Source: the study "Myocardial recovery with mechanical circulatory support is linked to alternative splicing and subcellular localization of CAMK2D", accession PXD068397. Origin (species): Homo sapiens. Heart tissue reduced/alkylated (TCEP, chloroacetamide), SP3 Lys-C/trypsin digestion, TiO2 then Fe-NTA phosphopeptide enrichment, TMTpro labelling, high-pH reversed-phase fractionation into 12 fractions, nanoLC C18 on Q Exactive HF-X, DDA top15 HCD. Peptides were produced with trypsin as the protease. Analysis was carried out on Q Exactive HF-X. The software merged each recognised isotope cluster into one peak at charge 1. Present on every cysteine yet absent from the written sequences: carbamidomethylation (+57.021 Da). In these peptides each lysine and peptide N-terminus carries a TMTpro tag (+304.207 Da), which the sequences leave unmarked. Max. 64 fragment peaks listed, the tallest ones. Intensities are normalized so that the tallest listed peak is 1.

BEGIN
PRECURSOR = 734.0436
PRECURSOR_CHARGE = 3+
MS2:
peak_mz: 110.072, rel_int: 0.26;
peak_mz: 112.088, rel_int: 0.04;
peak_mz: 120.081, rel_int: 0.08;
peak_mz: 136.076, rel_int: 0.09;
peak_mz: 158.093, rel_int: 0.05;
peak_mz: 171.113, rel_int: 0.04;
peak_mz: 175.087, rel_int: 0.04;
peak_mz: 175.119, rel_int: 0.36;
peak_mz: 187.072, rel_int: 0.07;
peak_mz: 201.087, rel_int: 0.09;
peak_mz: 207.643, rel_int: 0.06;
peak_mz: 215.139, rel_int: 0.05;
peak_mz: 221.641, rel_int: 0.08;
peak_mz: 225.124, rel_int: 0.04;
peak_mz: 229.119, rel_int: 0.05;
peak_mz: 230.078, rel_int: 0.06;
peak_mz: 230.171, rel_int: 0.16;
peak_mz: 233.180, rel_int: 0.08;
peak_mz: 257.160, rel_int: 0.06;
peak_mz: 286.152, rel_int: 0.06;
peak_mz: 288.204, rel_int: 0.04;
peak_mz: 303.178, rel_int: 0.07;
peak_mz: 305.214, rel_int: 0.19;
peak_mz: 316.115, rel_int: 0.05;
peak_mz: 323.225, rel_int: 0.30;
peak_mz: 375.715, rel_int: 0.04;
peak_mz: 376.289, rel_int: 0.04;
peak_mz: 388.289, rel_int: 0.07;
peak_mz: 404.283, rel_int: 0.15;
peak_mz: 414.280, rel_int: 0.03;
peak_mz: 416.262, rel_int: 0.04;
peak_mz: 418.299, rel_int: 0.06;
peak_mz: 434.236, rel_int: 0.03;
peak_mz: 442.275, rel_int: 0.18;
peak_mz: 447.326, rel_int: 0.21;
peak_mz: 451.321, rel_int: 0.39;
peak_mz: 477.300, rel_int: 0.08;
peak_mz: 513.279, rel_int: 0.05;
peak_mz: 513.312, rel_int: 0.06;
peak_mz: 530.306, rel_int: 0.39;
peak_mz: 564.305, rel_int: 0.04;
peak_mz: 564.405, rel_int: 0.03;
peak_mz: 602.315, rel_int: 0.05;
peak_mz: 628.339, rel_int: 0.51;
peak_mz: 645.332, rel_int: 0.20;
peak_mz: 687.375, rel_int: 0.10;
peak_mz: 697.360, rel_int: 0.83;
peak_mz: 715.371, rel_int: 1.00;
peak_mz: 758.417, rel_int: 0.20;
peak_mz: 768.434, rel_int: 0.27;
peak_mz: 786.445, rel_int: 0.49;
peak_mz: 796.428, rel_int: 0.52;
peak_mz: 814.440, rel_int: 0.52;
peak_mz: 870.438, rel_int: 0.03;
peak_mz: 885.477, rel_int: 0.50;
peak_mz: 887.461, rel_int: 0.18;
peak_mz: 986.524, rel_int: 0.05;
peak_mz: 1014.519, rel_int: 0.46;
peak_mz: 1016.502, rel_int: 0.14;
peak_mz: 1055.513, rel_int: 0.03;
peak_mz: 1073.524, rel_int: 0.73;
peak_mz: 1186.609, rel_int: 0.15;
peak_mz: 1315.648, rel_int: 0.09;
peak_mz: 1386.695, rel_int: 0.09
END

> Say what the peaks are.
175.119 (y1), 303.178 (y2), 416.262 (y3), 530.306 (y4), 645.332 (y5), 758.417 (y6), 887.461 (y7), 1016.502 (y8), 1073.524 (y9), 1186.609 (y10), 1315.648 (y11), 1386.695 (y12), 442.275 (b1), 221.641 (b1^2), 513.312 (b2), 257.160 (b2^2), 628.339 (b3), 715.371 (b4), 814.440 (b5), 885.477 (b6), 1014.519 (b7), 564.305 (b8^2), 158.093 (y1-NH3), 286.152 (y2-NH3), 513.279 (y4-NH3), 870.438 (y7-NH3), 1055.513 (y9-H2O), 697.360 (b4-H2O), 796.428 (b5-H2O), 434.236 (b6-H2O^2), 414.280 (a1), 687.375 (a4), 786.445 (a5), 986.524 (a7), 171.113 (internal-VA), 187.072 (internal-AD), 201.087 (internal-AE), 229.119 (internal-ID), 230.078 (internal-DN), 316.115 (internal-GEQ(deam)), 110.072 (imm(H)), 112.088 (imm(R-NH3)), 305.214 (tag ion)

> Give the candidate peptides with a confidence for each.
HADSVAELGEQ(deam)IDNLQR
Certainty: 99%